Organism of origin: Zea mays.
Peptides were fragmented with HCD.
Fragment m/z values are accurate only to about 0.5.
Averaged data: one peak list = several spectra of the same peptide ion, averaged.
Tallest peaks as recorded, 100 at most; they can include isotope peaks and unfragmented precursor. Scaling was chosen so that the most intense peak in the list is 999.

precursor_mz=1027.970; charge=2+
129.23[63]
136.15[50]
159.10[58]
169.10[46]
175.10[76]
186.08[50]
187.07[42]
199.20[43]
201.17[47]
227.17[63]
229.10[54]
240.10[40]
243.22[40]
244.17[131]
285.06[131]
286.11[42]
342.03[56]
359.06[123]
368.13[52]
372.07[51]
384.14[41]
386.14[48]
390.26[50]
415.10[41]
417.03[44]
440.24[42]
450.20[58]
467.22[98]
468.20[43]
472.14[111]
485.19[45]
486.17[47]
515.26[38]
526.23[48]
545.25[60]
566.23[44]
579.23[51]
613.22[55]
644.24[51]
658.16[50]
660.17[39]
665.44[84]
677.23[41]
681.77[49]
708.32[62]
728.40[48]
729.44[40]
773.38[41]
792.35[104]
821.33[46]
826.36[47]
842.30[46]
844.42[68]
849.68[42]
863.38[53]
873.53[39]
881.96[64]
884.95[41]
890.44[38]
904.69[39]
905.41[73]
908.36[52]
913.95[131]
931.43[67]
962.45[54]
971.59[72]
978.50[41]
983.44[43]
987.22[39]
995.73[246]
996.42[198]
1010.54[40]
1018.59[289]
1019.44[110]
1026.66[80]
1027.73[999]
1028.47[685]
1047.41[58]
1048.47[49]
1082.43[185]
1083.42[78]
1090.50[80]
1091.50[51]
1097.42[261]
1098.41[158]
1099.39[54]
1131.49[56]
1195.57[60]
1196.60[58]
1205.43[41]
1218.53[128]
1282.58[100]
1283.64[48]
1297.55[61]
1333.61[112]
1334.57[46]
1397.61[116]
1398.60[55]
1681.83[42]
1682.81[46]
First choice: IDQDWDSISSSLEEM(ox)RK
Estimated probability: 0.99
Other possibilities: none close
PTMs: oxidation on M15
Explained intensity: 23%
Order not fixed by the main ion series: Q3-D4, M15-K17
Fragment assignments:
159.10  immonium W
201.17  a2
229.10  b2
450.20  y3
472.14  b4
579.23  y4
658.16  b5
708.32  y5
773.38  b6
792.35  y13++
821.33  y6
842.30  b7-H2O
890.44  y7-H2O
908.36  y7
913.95  y15++
971.59  y16++
1018.59  p-H2O++
1082.43  y9
1083.42  y9 M+1
1195.57  y10
1282.58  y11
1283.64  y11 M+1
1397.61  y12
1398.60  y12 M+1